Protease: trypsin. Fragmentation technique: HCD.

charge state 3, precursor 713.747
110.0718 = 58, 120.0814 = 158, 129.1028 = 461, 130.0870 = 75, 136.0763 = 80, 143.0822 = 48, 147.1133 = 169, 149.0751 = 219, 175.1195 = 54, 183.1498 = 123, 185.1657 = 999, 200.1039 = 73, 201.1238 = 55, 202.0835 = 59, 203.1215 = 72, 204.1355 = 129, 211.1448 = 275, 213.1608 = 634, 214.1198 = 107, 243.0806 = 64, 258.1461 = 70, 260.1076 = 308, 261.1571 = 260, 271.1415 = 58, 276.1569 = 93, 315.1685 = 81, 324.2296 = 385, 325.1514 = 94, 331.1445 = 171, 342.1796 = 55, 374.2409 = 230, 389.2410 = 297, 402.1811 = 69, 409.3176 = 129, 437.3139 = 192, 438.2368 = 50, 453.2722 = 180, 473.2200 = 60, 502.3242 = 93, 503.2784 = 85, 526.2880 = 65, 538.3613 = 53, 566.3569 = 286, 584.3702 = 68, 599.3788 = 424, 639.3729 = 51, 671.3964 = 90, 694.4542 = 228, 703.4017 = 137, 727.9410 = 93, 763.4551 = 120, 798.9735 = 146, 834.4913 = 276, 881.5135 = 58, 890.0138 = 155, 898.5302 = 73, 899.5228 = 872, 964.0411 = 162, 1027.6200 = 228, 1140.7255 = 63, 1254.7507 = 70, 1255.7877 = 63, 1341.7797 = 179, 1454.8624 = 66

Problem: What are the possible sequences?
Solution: LVMQAAALSNLKPVSLELGGK
How sure: 0.99

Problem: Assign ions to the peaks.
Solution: 129.10 (y1-H2O), 130.09 (y1-NH3), 143.08 (int AA), 147.11 (y1), 185.17 (a2), 200.10 (int QA), 201.12 (int LS), 202.08 (int SN), 204.14 (y2), 213.16 (b2), 214.12 (int AAA), 260.11 (int MQ), 261.16 (y3), 271.14 (int QAA), 315.17 (int LSN), 331.14 (int MQA), 342.18 (int QAAA), 374.24 (y4), 402.18 (int MQAA), 526.29 (int PVSLE), 639.37 (int PVSLEL), 671.40 (y13++), 703.40 (y7), 727.94 (y14++), 763.46 (y15++), 798.97 (y16++), 834.49 (y17++), 881.51 (y9-H2O), 890.01 (y18-NH3++), 898.53 (y18++), 899.52 (y9), 964.04 (y19++), 1027.62 (y10), 1254.75 (y12), 1341.78 (y13), 1454.86 (y14)